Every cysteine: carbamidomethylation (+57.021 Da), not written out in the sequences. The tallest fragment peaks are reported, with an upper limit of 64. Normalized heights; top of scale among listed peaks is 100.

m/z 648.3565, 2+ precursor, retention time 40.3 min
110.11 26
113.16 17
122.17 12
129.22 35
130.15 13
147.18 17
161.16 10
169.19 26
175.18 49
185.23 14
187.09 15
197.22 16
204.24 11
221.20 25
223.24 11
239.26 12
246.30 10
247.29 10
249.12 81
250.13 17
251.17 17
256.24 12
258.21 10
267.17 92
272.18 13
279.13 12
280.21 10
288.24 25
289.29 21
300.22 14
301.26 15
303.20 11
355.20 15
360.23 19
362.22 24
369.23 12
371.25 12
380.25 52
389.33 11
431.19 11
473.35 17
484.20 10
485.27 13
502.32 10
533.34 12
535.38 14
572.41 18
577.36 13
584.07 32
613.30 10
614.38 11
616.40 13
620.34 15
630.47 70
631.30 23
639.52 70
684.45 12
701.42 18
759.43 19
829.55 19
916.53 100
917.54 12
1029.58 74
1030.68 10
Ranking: {"EHLSQEVLGKR": "99%"}
PTMs: none; Formula: C55H94N18O18; Monoisotopic mass: 1294.6993 Da; Mass error: -0.7 ppm; Backbone bonds with an ion: 10 of 10; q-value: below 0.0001; Precursor neutral mass: 1294.698 Da; Residues the ladder does not order: none
Identified fragments: y8 916.53, b2 267.17, b2-H2O 249.12, y9 1029.58, parent-H2O++ 639.52, b3 380.25, y1 175.18, y10++ 584.07, immonium H 110.11, b3-H2O 362.22, y7 829.55, y3 360.23, y5 572.41, y6 701.42, y4 473.35, b5-H2O 577.36, y8 isotope 917.54, y6-NH3 684.45, y2 303.20, y9 isotope 1030.68

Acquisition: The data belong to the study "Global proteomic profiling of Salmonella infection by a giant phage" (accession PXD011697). Experimental condition: organism: Salmonella enterica serovar Typhimurium; material: cells; medium: M9CA medium with glucose. Proteins were subjected to digestion with trypsin. Instrument: Orbitrap Fusion Lumos. Fragment masses are of low resolution, good to about 0.5 m/z.